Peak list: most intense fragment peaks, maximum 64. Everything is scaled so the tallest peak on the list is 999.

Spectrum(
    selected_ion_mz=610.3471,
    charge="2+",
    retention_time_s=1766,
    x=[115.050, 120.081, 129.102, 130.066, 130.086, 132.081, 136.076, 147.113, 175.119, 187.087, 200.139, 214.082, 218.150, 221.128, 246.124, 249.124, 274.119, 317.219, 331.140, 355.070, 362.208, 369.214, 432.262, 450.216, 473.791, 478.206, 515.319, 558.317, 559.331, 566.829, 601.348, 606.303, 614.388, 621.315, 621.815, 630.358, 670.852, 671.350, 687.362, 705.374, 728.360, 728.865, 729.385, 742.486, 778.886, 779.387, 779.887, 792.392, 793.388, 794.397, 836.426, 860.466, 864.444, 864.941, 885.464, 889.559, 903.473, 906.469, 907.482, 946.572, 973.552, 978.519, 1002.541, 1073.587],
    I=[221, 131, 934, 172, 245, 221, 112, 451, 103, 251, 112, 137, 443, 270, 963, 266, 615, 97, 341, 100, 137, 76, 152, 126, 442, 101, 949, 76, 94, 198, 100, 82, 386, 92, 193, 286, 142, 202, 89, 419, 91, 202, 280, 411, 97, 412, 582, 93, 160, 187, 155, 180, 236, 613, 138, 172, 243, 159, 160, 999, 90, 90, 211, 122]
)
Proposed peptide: SWGFKVPTVAK (prob. 0.99)
Chemical formula: C59H90N14O14 | Monoisotopic mass: 1218.6761 Da | Precursor error: +2.9 ppm | Intensity explained: 59% | Protein match: DNA ligase (ligA, F0RF96) | Location: 243-253 | Protein's organism: Cellulophaga lytica | Observed mass: 1218.680 Da
Labelled peaks: 147.113 is y1, 218.150 is y2, 317.219 is y3, 515.319 is y5, 614.388 is y6, 742.486 is y7, 889.559 is y8, 946.572 is y9, 473.791 is y9++, 566.829 is y10++, 274.119 is b2, 331.140 is b3, 478.206 is b4, 606.303 is b5, 705.374 is b6, 903.473 is b8, 1002.541 is b9, 1073.587 is b10, 129.102 is y1-H2O, 130.086 is y1-NH3, 200.139 is y2-H2O, 558.317 is y10-NH3++, 687.362 is b6-H2O, 885.464 is b8-H2O, 246.124 is a2, 450.216 is a4, 369.214 is internal PTVA, 432.262 is internal GFKV, 120.081 is immonium F
Looks chimeric with: TFLMVAGGAVQK [z=2] - 249.124 is b2, 362.208 is b3, 630.358 is y7, 860.466 is y9, 973.552 is y10

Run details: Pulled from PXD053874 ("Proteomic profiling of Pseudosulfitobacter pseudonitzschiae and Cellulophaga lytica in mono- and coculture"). The study covers Cellulophaga lytica and Pseudosulfitobacter pseudonitzschiae. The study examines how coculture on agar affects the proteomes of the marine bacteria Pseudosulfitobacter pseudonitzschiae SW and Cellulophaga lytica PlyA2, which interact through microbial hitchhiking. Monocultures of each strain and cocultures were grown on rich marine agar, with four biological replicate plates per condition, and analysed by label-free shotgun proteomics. The sample was digested using trypsin. Instrument: Orbitrap Exploris 480 (fragmentation by HCD).